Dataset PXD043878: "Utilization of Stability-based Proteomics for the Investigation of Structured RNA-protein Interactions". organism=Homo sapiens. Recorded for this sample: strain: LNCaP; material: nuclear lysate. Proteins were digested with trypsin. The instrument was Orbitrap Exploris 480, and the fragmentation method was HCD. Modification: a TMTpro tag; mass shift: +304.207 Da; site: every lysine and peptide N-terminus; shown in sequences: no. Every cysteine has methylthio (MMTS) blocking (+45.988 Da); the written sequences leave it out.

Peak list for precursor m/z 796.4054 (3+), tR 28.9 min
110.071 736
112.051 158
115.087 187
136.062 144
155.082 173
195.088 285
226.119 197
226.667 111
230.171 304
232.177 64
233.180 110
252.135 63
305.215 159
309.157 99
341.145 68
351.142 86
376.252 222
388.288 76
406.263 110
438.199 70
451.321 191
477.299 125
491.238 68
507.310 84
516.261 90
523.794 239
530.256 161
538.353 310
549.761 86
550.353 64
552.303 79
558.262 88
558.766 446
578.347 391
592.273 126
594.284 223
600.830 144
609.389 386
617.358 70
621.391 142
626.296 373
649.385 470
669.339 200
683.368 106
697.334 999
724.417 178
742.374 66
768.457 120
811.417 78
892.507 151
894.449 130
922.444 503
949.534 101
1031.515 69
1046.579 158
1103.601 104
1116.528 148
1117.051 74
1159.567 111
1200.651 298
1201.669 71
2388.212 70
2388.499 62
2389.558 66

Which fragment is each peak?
{"y1": 451.321, "y2": 538.353, "y3": 609.389, "y4": 724.417, "y6": 892.507, "y7": 949.534, "y8": 1046.579, "y8++": 523.794, "y9": 1103.601, "y9++": 552.303, "y10": 1200.651, "y10++": 600.830, "b1": 376.252, "b2": 477.299, "b3": 626.296, "b4": 697.334, "b6": 922.444, "b7++": 530.256, "b8": 1116.528, "b8++": 558.766, "b9++": 594.284, "b8-H2O++": 549.761, "a4": 669.339, "a6": 894.449, "internal PG": 155.082, "internal HG": 195.088, "internal PQ": 226.119, "internal PGP": 252.135, "internal PGPG": 309.157, "internal GPAD": 341.145, "internal PGPAD": 438.199, "internal PQHGA": 491.238, "Imm-H": 110.071, "intact tag": 305.215}

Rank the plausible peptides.
ATCAPQHGAPGPGPADASK (99%)